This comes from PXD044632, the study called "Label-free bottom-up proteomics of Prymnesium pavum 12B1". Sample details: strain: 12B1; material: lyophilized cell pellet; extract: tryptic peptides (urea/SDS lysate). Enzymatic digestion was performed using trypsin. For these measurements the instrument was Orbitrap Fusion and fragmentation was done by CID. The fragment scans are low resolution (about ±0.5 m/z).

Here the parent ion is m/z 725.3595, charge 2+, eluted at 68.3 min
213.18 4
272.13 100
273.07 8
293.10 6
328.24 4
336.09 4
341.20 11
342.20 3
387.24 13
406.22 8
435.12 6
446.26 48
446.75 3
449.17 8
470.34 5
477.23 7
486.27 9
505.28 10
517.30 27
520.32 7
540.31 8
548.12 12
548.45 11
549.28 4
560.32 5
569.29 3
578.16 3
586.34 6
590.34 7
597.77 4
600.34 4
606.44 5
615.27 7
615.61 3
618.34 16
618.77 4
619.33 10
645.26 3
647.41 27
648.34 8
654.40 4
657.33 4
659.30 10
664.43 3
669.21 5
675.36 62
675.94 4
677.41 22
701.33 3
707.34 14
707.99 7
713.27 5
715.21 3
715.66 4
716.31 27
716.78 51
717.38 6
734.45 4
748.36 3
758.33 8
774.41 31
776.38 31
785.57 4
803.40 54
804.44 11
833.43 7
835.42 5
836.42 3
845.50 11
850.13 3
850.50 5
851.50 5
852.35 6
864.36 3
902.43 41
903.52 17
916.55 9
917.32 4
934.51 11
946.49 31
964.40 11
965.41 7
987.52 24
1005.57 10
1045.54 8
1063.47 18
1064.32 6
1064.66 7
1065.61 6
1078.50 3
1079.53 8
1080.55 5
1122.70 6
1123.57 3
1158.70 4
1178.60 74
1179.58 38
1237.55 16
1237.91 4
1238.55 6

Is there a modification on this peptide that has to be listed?
No.

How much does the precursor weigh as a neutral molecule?
1448.704 Da, the result of (m/z minus 1.00728) times 2.

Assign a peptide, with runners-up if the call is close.
LVDGYVSTEVDPR
Confidence: 0.99

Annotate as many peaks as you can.
b2 213.18 | y2 272.13 | b3 328.24 | y3 387.24 | y4 486.27 | a5 520.32 | b5 548.45 | b5 iso1 549.28 | y5 615.27 | b6 647.41 | b6 iso1 648.34 | p-H2O(2+) 716.78 | b7 734.45 | y7 803.40 | y7 iso1 804.44 | b8 835.42 | y8 902.43 | y8 iso1 903.52 | b9-H2O 946.49 | b9 964.40 | b9 iso1 965.41 | b10-H2O 1045.54 | b10 1063.47 | b10 iso1 1064.32 | b11 1178.60 | b11 iso1 1179.58 | y11 1237.55

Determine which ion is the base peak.
The peak at m/z 272.13 is the ion y2, which here means the last 2 residues (PR), charge 1+.